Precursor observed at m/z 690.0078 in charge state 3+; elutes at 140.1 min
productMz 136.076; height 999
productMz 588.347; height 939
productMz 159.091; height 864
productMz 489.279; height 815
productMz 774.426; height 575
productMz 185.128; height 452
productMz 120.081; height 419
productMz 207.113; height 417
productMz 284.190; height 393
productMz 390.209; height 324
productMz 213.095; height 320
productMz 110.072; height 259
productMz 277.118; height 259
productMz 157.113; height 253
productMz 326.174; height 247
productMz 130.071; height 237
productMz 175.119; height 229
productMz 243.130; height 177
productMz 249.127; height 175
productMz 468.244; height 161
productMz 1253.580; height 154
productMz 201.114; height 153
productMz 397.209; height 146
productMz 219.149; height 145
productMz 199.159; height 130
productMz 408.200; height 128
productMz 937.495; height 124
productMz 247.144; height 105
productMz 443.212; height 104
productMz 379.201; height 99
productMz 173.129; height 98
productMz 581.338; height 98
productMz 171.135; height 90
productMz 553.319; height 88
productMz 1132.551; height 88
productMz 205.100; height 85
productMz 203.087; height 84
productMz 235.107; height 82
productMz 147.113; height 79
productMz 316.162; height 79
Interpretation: AYPDLAALSDNYWVVTNR
Match confidence: 0.90
PTMs: none
Calculated mass: 2067.0062 Da
Mass error: -2.2 ppm
Matched intensity: 61%
Protein's organism: Gallus gallus
Neutral mass: 2067.002 Da
Order taken from the database: A1-Y2, P3-N11, T16-N17
Fragment assignments:
136.076  imm Y
159.091  imm W
175.119  y1
185.128  internal LA
207.113  a2
235.107  b2
326.174  internal PDL
379.201  y6-NH3 2+
390.209  y3
397.209  internal PDLA
468.244  internal PDLAA
489.279  y4
588.347  y5
774.426  y6
937.495  y7

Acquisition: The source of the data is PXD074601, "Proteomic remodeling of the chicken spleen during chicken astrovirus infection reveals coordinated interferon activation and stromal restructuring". The sample was taken from Gallus gallus. Conditions of this sample: strain: specific-pathogen-free White Leghorn; material: spleen; time: 4 days post-infection. Digestion was done with trypsin. Instrument used: Q Exactive.